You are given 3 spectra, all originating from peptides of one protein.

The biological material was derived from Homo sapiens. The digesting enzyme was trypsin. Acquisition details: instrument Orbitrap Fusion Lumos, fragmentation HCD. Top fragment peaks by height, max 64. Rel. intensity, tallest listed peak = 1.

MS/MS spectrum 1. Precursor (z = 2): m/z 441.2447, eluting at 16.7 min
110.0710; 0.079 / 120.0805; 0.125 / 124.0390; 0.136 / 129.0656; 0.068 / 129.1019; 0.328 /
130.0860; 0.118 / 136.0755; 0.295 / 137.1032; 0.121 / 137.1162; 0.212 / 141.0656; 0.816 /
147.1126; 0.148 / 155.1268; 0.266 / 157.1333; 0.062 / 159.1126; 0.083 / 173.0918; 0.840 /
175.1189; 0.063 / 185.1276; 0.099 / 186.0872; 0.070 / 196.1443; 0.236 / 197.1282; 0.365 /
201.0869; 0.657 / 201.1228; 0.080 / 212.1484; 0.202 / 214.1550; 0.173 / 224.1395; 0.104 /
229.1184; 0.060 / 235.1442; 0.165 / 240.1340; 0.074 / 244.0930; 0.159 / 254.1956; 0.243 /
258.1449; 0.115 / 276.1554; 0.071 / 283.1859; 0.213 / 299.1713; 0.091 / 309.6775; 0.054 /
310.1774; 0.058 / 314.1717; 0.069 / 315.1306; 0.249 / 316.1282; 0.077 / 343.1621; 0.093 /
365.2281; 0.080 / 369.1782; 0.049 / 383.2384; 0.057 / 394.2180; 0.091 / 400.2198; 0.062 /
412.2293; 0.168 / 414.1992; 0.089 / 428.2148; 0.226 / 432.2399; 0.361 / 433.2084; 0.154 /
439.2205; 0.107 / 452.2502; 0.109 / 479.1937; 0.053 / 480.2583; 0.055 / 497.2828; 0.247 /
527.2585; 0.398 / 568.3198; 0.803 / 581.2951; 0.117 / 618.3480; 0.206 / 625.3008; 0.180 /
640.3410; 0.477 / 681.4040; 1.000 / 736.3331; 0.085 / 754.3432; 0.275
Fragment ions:
155.1268,y1
212.1484,y2
283.1859,y3
412.2293,y4
527.2585,y5
640.3410,y6
137.1162,y1-H2O
394.2180,y4-H2O
224.1395,b2-H2O
452.2502,b4-H2O
581.2951,b5-H2O
214.1550,a2
432.2399,precursor-H2O++
Call: QILDEAGK[+8.0142] (99%)

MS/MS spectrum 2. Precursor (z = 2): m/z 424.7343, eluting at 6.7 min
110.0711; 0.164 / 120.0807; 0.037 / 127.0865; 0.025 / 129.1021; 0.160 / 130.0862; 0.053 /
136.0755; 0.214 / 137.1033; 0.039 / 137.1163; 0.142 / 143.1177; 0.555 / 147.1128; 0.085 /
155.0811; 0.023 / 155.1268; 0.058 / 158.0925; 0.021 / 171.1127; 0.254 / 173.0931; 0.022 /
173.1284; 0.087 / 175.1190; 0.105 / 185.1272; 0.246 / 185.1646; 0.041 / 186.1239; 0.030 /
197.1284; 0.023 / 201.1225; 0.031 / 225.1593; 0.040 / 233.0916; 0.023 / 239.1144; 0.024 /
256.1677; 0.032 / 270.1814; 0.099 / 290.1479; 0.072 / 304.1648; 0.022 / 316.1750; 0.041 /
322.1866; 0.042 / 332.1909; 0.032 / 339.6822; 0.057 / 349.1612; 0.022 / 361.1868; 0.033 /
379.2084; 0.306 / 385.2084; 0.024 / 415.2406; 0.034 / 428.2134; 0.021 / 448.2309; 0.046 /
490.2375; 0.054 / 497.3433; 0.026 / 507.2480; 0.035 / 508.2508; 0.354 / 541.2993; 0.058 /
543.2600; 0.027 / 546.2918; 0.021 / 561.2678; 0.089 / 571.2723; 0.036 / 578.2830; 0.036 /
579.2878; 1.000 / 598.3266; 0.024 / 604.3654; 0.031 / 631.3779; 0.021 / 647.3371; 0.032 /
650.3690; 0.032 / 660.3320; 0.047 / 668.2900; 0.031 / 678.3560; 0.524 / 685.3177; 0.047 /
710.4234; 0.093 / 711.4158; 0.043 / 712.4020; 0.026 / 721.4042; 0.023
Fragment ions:
185.1272,y1
322.1866,y2
379.2084,y3
508.2508,y4
579.2878,y5
290.1479,y5++
678.3560,y6
339.6822,y6++
171.1127,b2
270.1814,b3
490.2375,y4-H2O
143.1177,a2
110.0711,imm. H
Call: GLVAEGHR[+10.0083] (99%)

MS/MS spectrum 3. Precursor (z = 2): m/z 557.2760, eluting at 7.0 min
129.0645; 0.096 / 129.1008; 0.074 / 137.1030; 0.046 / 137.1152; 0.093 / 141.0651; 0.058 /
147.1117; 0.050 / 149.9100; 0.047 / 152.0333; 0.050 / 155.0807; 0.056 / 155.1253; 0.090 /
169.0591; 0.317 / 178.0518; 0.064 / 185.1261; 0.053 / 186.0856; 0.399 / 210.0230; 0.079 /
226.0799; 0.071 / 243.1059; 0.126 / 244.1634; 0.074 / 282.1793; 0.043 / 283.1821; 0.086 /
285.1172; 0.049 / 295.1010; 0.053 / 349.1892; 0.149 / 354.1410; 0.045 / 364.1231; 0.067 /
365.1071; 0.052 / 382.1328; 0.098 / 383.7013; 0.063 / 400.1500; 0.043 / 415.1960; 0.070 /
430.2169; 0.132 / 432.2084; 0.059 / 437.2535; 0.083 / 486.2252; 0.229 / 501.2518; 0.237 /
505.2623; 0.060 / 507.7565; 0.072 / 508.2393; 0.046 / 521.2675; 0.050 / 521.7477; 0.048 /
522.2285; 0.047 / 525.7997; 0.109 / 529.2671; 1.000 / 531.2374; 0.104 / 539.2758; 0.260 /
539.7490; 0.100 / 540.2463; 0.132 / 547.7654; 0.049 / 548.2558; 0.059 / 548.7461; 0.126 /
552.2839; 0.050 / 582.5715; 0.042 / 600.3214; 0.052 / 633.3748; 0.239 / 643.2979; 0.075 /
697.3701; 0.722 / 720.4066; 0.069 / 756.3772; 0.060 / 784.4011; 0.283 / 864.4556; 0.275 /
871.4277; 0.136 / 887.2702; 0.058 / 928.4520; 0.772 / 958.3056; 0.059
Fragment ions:
155.1253,y1
283.1821,y2
430.2169,y3
501.2518,y4
600.3214,y5
697.3701,y6
349.1892,y6++
784.4011,y7
871.4277,y8
928.4520,y9
186.0856,b2
243.1059,b3
137.1152,y1-H2O
437.2535,y4-CH4SO
633.3748,y6-CH4SO
720.4066,y7-CH4SO
383.7013,y7-H2O++
864.4556,y9-CH4SO
169.0591,b2-NH3
226.0799,b3-NH3
415.1960,PVAM[+15.9949] internal
Call: GQGSSPVAM[+15.9949]QK[+8.0142] (99%)

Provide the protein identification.
Vinculin (VCL, P18206).

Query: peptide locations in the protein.
QILDEAGK (301-308), GQGSSPVAMQK (342-352), GLVAEGHR (521-528).

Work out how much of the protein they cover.
Sequence coverage: 27/1134 residues, 2%.